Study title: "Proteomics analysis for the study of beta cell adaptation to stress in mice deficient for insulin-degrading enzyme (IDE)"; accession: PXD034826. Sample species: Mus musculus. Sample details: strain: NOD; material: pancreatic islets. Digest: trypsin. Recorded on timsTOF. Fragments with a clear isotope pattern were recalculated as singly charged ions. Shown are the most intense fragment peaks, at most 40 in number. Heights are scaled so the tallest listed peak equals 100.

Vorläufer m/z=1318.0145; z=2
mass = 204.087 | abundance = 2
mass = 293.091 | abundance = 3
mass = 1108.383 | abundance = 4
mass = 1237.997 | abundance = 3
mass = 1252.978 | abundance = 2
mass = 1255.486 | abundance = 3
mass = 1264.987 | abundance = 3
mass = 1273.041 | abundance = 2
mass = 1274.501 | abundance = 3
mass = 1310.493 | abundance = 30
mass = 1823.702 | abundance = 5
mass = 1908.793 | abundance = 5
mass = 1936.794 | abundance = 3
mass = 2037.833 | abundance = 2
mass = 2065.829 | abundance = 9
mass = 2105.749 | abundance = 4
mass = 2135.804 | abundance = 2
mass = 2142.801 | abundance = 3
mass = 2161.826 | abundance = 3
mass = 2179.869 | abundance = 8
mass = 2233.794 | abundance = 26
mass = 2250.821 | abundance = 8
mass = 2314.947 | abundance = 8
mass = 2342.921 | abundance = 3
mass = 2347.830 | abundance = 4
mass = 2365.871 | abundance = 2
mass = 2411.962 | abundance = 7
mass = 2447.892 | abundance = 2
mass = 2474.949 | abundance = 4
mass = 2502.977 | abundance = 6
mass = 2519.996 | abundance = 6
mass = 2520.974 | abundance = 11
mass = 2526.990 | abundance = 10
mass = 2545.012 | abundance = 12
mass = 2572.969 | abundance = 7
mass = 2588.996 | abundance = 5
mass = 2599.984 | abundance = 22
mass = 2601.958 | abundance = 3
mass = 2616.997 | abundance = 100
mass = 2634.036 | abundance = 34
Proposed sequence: no reliable match